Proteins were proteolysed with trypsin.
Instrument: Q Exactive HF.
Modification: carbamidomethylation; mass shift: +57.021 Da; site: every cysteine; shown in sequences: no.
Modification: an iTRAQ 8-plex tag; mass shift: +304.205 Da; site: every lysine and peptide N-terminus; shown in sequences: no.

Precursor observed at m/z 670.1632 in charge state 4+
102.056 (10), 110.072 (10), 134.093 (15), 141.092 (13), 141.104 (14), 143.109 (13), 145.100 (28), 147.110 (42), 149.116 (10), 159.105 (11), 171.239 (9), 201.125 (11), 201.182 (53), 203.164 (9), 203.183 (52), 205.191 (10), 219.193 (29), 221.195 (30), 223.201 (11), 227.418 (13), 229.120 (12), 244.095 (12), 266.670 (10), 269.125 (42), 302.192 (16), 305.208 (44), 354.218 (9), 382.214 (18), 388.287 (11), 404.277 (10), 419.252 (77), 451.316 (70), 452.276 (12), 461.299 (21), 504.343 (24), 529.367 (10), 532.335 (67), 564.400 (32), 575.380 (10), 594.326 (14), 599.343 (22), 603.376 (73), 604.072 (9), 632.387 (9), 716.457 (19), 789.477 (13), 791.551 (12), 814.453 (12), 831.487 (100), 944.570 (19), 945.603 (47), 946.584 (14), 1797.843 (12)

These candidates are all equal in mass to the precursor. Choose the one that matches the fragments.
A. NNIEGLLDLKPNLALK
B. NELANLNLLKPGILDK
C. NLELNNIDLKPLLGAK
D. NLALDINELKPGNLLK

D - NLALDINELKPGNLLK.

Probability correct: 99%
What each peak is: 831.487 -> b5 | 419.252 -> b1 | 603.376 -> b3 | 451.316 -> y1 | 532.335 -> b2 | 945.603 -> y6 | 269.125 -> internal-PGN | 564.400 -> y2 | 504.343 -> a2 | 716.457 -> b4 | 944.570 -> b6 | 789.477 -> internal-NELK | 814.453 -> b5-NH3 | 229.120 -> internal-LD | 201.125 -> internal-LD-CO | 102.056 -> immonium E | 575.380 -> a3